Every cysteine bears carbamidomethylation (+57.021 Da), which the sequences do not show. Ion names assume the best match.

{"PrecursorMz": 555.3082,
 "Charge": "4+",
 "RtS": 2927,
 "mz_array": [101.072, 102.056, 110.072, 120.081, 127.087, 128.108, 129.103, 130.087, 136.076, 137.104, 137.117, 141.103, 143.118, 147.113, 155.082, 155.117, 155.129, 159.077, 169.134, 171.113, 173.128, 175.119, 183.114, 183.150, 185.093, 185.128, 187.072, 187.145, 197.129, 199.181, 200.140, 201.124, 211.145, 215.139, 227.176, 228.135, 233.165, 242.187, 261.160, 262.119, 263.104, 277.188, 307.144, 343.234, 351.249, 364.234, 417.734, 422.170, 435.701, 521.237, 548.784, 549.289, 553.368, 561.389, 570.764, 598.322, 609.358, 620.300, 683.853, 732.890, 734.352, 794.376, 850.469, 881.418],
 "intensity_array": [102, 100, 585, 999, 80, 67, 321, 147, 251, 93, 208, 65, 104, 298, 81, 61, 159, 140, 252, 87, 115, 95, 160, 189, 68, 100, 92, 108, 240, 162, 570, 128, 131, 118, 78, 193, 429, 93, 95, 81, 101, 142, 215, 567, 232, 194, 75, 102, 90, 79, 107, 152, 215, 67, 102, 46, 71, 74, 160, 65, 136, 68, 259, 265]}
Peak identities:
147.113 y1 +K
343.234 y3 +PV
553.368 y5 +PI
277.188 y5++
227.176 b2 +LL
364.234 b3 +H
850.469 b7
548.784 b9++ +VM(+15.99)
598.322 b10++ +V
683.853 b12++ +NG
129.103 y1-H2O
130.087 y1-NH3
199.181 a2
110.072 H immonium
136.076 Y immonium
Proposed sequence: LLHYLGH(+15.99)VM(+15.99)VNGPTTPIPVK 35%
Measured neutral mass: 2217.204 Da

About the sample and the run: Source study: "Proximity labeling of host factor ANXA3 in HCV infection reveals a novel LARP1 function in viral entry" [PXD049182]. The study looks for host proteins near annexin A3 (ANXA3) in hepatitis C virus-infected hepatoma cells, using BioID2 proximity labeling with SILAC quantification. ANXA3-BioID2 or BioID2-only cells, HCV-infected or uninfected, were biotin-labeled. Experimental condition: organism: Homo sapiens; hepatitis C virus; strain: Huh7.5; material: cell lysate streptavidin pull-down; extract: biotinylated proteins, streptavidin enrichment, in-gel trypsin digest. Proteins were cut into peptides with trypsin. Tandem mass spectra were obtained on Q Exactive by means of HCD fragmentation.